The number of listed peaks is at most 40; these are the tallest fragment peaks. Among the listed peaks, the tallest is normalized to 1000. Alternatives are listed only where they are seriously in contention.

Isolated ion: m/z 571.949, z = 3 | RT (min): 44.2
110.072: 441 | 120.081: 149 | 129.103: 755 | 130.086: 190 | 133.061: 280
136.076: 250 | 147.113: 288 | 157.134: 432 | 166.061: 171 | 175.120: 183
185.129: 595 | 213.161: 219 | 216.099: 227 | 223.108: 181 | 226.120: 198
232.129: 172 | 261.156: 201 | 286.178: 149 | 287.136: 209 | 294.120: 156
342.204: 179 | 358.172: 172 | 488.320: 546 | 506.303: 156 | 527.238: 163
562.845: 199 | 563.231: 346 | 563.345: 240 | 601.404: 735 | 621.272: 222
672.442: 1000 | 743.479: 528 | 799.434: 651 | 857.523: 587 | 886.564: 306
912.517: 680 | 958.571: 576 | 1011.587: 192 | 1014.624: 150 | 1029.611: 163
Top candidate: [Formyl]-HQAQIDHYYGLVNK (prob. 40%); else something unlisted (prob. 60%)
Explained peaks: 110.07 imm(H); 129.10 y1-H2O; 130.09 y1-NH3; 136.08 imm(Y); 147.11 y1; 166.06 b1; 261.16 y2; 294.12 b2; 621.27 b10 2+

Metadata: Source organism: Danio rerio. Sample details: material: gastrointestinal tract. Enzyme: trypsin. Acquisition: HCD on Q Exactive HF.